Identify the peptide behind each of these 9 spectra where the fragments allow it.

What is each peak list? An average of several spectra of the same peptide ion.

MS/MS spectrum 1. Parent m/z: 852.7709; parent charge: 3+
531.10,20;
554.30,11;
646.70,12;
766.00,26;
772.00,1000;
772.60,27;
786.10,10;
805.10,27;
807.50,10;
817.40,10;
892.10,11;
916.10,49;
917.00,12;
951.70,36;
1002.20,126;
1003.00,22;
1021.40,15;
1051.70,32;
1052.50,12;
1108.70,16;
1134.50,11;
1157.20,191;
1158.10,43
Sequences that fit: {"SGVPNVTAPVYSHLIYDVIPDGDK": "fairly confident"}
Modifications: none | From protein: Pantothenate kinase (coaA, P0A6I3) | Location: 165-188
Assignments: 772.00 = y21³⁺, 1157.20 = y21²⁺, 1002.20 = y18²⁺, 916.10 = y16²⁺, 951.70 = y17²⁺, 1051.70 = y19²⁺, 531.10 = y5

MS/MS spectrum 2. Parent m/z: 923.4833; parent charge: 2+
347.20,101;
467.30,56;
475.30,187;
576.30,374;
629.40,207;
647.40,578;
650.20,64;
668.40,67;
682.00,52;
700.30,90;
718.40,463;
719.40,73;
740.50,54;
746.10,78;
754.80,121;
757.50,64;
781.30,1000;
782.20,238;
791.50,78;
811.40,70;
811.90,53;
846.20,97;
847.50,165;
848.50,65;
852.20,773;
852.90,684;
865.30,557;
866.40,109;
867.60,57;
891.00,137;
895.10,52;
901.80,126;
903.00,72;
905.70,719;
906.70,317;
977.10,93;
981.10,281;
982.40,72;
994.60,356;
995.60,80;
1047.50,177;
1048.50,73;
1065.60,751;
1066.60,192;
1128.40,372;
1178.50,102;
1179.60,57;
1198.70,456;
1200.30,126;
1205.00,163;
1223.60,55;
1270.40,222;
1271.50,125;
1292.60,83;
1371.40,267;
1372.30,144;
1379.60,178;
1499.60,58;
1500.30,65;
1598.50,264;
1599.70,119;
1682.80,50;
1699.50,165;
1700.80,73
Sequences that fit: {"Q[-17.0265]LIESNIAEFAATQVTK": "confident"}
Modifications: cyclisation to pyroglutamate on Q1 | From protein: Exu regulon transcriptional regulator (exuR, P0ACL2) | Location: 102-118
Assignments: 781.30 = b7, 852.20 = b8, 1065.60 = y10, 647.40 = y6, 865.30 = y8, 718.40 = y7, 576.30 = y5, 1128.40 = b10, 994.60 = y9, 1371.40 = b13, 1598.50 = b15, 782.20 = b7+i, 1270.40 = b12, 629.40 = y6-H2O, 1066.60 = y10+i, 475.30 = y4, 1379.60 = y13, 1047.50 = y10-H2O, 847.50 = y8-H2O, 1699.50 = b16, 1372.30 = b13+i, 1271.50 = b12+i, 754.80 = y14²⁺, 1599.70 = b15+i, 866.40 = y8+i, 1178.50 = y11, 347.20 = y3, 700.30 = y7-H2O, 1292.60 = y12, 995.60 = y9+i, 719.40 = y7+i, 811.40 = y15²⁺, 668.40 = b6, 848.50 = y8-H2O+i, 650.20 = b6-H2O, 1499.60 = b14, 1179.60 = y11+i, 467.30 = b4, 1682.80 = b16-NH3

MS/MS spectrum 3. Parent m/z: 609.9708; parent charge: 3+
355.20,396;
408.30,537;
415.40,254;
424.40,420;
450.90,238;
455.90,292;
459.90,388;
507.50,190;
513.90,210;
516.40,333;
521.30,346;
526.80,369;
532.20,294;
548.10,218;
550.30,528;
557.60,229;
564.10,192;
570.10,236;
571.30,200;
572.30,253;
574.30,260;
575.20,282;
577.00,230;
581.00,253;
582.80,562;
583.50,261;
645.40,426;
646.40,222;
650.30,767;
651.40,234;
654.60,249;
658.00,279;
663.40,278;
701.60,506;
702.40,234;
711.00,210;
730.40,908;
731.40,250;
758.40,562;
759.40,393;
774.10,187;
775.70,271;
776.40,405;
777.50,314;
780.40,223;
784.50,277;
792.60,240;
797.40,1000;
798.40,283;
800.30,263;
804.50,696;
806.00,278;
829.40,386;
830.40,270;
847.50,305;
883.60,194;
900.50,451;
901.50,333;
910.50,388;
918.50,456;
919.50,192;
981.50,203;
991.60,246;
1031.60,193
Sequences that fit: {"QTFNTAIAAIM[+15.9949]ELM[+15.9949]NK": "confident"}
Modifications: oxidation on M11 and oxidation on M14 | From protein: Leucine--tRNA ligase (leuS, P07813) | Location: 720-735
Assignments: 797.40 = y6, 650.30 = y5, 758.40 = b7-H2O, 408.30 = y3, 918.50 = b9, 645.40 = b12-H2O²⁺ or b6-H2O, 424.40 = b8²⁺, 776.40 = b7, 910.50 = y7, 459.90 = b9²⁺, 526.80 = y9²⁺, 521.30 = y4, 516.40 = b10²⁺, 847.50 = b8, 455.90 = y7²⁺, 798.40 = y6+i, 663.40 = b6, 784.50 = b14²⁺, 583.50 = y10²⁺, 574.30 = b5-H2O or y10-H2O²⁺, 415.40 = b8-H2O²⁺, 581.00 = b11-H2O²⁺, 654.60 = b12²⁺, 450.90 = b9-H2O²⁺, 651.40 = y5+i, 780.40 = y6-NH3, 711.00 = b13²⁺, 981.50 = y8, 1031.60 = b10, 919.50 = b9+i, 507.50 = b10-H2O²⁺

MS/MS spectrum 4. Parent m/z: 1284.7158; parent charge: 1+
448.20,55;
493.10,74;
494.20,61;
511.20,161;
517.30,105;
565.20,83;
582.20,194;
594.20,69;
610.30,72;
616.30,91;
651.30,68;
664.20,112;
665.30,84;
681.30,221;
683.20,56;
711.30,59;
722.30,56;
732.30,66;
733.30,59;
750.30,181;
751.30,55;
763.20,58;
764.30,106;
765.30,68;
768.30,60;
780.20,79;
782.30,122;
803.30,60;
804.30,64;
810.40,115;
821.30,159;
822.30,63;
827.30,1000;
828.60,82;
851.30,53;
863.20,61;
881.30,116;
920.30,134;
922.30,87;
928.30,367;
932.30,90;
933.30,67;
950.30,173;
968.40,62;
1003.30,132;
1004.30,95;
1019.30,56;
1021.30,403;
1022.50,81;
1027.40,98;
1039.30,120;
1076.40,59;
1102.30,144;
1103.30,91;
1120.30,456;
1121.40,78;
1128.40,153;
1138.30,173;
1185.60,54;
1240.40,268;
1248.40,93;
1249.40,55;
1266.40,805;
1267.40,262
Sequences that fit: {"VGTVTPNVAEAVK": "confident"}
Modifications: none | From protein: Large ribosomal subunit protein uL1 (rplA, P0A7L0) | Location: 142-154
Assignments: 827.30 = y8, 1266.40 = prec-H2O, 1120.30 = b12-H2O, 1021.30 = b11-H2O, 928.30 = y9, 750.30 = b8-H2O, 1138.30 = b12, 950.30 = b10-H2O, 821.30 = b9-H2O, 1128.40 = y11, 1039.30 = b11, 1027.40 = y10, 616.30 = y6, 1121.40 = b12-H2O+i, 822.30 = b9-H2O+i, 751.30 = b8-H2O+i

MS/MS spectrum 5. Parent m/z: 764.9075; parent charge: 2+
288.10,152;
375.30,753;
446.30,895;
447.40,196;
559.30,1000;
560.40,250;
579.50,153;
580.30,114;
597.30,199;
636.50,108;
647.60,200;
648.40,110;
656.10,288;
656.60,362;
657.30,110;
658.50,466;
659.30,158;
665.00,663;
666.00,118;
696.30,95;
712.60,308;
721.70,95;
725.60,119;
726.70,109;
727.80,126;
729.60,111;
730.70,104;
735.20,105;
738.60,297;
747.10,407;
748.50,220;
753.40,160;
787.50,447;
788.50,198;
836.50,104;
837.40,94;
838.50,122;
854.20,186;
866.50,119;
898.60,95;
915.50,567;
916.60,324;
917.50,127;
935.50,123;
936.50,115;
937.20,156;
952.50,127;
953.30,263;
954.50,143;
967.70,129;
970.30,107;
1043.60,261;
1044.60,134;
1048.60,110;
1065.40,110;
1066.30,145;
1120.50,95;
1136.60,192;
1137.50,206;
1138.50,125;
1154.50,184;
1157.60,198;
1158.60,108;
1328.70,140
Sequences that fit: {"SIGNNQQEVLASLR": "confident"}
Modifications: none | From protein: 3-oxoacyl-[acyl-carrier-protein] synthase 1 (fabB, P0A953) | Location: 14-27
Assignments: 559.30 = y5, 446.30 = y4, 375.30 = y3, 665.00 = y12²⁺, 915.50 = y8, 658.50 = y6, 787.50 = y7, 916.60 = y8+i, 712.60 = y13-H2O²⁺, 1043.60 = y9, 560.40 = y5+i, 1137.50 = b11-NH3, 597.30 = b6-NH3, 1157.60 = y10, 788.50 = y7+i, 447.40 = y4+i, 1136.60 = b11-H2O, 1154.50 = b11, 579.50 = y10²⁺, 288.10 = y2, 1328.70 = y12, 1044.60 = y9+i, 952.50 = b9-H2O, 1138.50 = b11-NH3+i, 1158.60 = y10+i, 636.50 = y11²⁺, 721.70 = y13²⁺

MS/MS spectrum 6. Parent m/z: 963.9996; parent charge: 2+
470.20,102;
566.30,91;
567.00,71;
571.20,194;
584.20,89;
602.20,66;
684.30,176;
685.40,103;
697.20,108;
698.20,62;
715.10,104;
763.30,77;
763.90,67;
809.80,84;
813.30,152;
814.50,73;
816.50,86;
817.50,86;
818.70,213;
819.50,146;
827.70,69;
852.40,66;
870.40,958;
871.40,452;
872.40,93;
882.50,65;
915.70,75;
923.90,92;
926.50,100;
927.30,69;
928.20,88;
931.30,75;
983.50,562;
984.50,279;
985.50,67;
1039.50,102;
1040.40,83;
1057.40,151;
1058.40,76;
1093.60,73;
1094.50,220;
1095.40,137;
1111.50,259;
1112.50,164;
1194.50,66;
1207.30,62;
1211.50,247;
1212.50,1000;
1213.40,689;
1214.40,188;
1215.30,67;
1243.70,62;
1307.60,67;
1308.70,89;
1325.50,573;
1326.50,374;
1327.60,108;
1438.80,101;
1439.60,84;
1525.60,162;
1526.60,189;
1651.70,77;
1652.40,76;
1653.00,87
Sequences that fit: {"SWQSLLTQLGEITGHEK": "confident"}
Modifications: none | From protein: Ferric enterobactin-binding periplasmic protein FepB (fepB, P0AEL6) | Location: 151-167
Assignments: 1212.50 = y11, 870.40 = y8, 1213.40 = y11+i, 1325.50 = y12, 983.50 = y9, 871.40 = y8+i, 1326.50 = y12+i, 984.50 = y9+i, 1111.50 = y10, 1094.50 = y10-NH3, 571.20 = y5, 1526.60 = y14+i, 684.30 = y6, 1112.50 = y10+i, 1525.60 = y14, 813.30 = y7, 1057.40 = b9, 1095.40 = y10-NH3+i, 697.20 = b6-H2O, 715.10 = b6, 685.40 = y6+i, 470.20 = y4, 1039.50 = b9-H2O, 1438.80 = y13, 926.50 = b8-H2O, 584.20 = b5-H2O, 816.50 = b7, 1651.70 = b15, 763.30 = y14²⁺, 1058.40 = b9+i, 1093.60 = y10-H2O, 1307.60 = y12-H2O, 852.40 = y8-H2O, 1194.50 = y11-H2O, 602.20 = b5, 1243.70 = b11

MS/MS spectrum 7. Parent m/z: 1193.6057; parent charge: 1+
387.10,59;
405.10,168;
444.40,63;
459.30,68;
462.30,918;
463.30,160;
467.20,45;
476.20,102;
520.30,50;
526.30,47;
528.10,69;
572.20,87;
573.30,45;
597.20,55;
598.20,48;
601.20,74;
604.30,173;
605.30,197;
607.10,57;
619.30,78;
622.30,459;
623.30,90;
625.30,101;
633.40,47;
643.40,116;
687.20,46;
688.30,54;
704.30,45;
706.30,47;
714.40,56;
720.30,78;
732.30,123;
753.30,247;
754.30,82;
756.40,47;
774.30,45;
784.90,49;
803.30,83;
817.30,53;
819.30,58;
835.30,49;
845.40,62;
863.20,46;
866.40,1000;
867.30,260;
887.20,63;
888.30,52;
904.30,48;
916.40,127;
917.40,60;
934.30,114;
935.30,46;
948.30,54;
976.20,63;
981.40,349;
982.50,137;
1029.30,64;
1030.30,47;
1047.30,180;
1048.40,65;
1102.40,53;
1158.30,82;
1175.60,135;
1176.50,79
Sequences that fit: {"VIDLMC[+57.0215]PFAK": "confident"}
Modifications: carbamidomethylation on C6 | From protein: ATP synthase subunit beta (atpD, P0ABB4) | Location: 133-142
Assignments: 866.40 = y7, 462.30 = y4, 622.30 = y5, 981.40 = y8, 867.30 = y7+i, 753.30 = y6, 463.30 = y4+i, 982.50 = y8+i, 1175.60 = prec-H2O, 732.30 = b6, 623.30 = y5+i, 572.20 = b5, 754.30 = y6+i

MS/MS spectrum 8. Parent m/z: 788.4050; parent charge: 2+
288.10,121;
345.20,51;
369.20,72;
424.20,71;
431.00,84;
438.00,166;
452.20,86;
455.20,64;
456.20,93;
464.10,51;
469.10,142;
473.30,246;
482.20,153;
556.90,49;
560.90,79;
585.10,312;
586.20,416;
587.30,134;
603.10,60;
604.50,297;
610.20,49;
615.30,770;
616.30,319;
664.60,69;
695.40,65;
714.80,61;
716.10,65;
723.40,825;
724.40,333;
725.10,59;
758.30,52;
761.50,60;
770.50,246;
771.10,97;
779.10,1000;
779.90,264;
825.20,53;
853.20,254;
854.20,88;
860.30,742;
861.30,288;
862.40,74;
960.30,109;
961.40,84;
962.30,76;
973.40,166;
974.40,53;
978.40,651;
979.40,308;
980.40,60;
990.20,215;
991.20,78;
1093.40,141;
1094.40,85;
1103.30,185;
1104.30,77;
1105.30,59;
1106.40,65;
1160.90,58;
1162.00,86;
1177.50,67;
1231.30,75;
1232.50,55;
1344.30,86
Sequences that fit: {"Q[-17.0265]QESFIHHIQIGR": "confident"}
Modifications: cyclisation to pyroglutamate on Q1 | From protein: Uncharacterized metal-dependent hydrolase YcfH (ycfH, P0AFQ7) | Location: 109-121
Assignments: 779.10 = prec-H2O²⁺, 723.40 = y6, 860.30 = y7, 586.20 = y5, 724.40 = y6+i, 585.10 = b5-H2O, 604.50 = y10²⁺, 861.30 = y7+i, 853.20 = b7, 473.30 = y4, 990.20 = b8, 1103.30 = b9, 438.00 = b4-H2O, 973.40 = y8, 587.30 = y5+i, 456.20 = b4 or y4-NH3, 854.20 = b7+i, 560.90 = y9²⁺, 991.20 = b8+i, 1104.30 = b9+i, 1231.30 = b10, 716.10 = b6, 455.20 = y4-H2O, 603.10 = b5, 1232.50 = b10+i, 825.20 = a7, 974.40 = y8+i, 345.20 = y3

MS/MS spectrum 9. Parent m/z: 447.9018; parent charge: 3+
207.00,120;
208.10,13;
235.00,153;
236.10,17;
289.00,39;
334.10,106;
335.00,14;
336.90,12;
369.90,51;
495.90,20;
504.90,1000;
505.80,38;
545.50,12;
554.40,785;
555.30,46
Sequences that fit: {"SFVPLAHTNEAR": "tentative"}
Assignments: 504.90 = y9²⁺, 554.40 = y10²⁺, 235.00 = b2, 207.00 = a2, 334.10 = b3, 369.90 = y10³⁺, 495.90 = y9-H2O²⁺

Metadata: Organism(s): Escherichia coli. Fragmented by CID. Fragment m/z values are accurate only to about 0.5.